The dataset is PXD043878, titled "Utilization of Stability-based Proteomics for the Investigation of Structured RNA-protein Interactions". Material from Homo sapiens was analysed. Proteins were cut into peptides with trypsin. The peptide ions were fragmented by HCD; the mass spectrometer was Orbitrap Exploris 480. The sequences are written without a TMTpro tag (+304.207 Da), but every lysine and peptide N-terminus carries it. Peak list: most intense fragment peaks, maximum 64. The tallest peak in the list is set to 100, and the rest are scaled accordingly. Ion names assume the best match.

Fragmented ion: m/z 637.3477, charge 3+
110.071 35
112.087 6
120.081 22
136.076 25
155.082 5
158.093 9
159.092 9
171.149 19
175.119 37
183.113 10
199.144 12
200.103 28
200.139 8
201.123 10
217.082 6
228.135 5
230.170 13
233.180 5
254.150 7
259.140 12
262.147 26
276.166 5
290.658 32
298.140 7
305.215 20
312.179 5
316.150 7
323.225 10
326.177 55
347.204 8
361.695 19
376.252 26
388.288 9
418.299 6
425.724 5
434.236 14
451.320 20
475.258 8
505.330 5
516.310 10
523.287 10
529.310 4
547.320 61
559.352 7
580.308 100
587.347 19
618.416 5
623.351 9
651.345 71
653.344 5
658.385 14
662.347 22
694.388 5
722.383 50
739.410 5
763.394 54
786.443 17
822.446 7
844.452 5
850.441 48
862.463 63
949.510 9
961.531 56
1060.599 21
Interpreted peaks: {"imm R-NH3": 112.087, "y1-NH3": 158.093, "internal-VV-CO": 171.149, "y1": 175.119, "internal-VT-H2O": 183.113, "internal-VV": 199.144, "internal-AQ": 200.103, "internal-QV-CO": 200.139, "internal-VT": 201.123, "internal-TD": 217.082, "internal-QV": 228.135, "y2-NH3": 259.140, "y2": 276.166, "internal-VTD-H2O": 298.140, "tag ion": 305.215, "internal-VTD": 316.150, "y3": 347.204, "b1": 376.252, "y4": 434.236, "b3-CH4SO": 516.310, "b2": 523.287, "y5-H2O": 529.310, "y5": 547.320, "b3": 580.308, "b4-CH4SO": 587.347, "a4": 623.351, "b4": 651.345, "b5-CH4SO": 658.385, "y6": 662.347, "a5": 694.388, "b5": 722.383, "y7": 763.394, "b6-CH4SO": 786.443, "a6": 822.446, "y8-H2O": 844.452, "b6": 850.441, "y8": 862.463, "b7": 949.510, "y9": 961.531, "y10": 1060.599}
Sequence: AM(ox)GAAQVVVTDLSATR
Confidence in the match: 0.99
Elemental formula: C74[13C]7H141N21[15N]2O27S | Bonds covered: 15 of 15 | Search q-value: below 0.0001 | Protein match: Sorbitol dehydrogenase (SORD, Q00796) | Location: 194-209 | Species: Homo sapiens | Observed mass: 1909.021 Da | Residues the ladder does not order: none